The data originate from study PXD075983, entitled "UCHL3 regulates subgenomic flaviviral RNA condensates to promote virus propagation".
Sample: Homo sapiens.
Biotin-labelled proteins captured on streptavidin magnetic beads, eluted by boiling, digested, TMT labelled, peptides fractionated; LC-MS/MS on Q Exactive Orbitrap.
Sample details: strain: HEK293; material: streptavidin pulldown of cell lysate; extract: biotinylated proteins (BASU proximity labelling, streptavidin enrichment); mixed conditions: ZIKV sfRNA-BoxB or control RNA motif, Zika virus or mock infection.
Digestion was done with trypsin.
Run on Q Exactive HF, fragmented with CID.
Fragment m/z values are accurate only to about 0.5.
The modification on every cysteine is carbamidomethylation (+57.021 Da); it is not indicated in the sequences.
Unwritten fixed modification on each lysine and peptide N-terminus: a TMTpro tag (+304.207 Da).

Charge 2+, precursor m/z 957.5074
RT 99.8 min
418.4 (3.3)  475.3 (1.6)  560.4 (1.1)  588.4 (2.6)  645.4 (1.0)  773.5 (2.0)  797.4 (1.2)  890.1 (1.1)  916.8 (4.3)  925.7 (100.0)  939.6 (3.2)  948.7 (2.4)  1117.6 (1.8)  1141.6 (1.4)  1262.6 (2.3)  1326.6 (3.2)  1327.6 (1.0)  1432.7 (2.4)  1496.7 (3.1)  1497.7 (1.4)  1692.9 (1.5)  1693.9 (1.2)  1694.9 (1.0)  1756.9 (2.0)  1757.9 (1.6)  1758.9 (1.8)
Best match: LGIGQSQEM[Oxidation]NTLFR (prob. 90%)
Formula: C76[13C]7H137N21[15N]2O26S
Calculated mass: 1913.0001 Da
Error: +0.1 ppm
Precursor neutral mass: 1913.000 Da
Order not shown by the fragments: S6-E8, M9-R14
Marked peaks:
b1 418.4
b2 475.3
a3 560.4
b3 588.4
b4 645.4
b5 773.5
y6 797.4
prec-H2O 2+ 948.7
b8 1117.6
y11 1326.6
y11 isotope 1327.6
y13 1496.7
y13 isotope 1497.7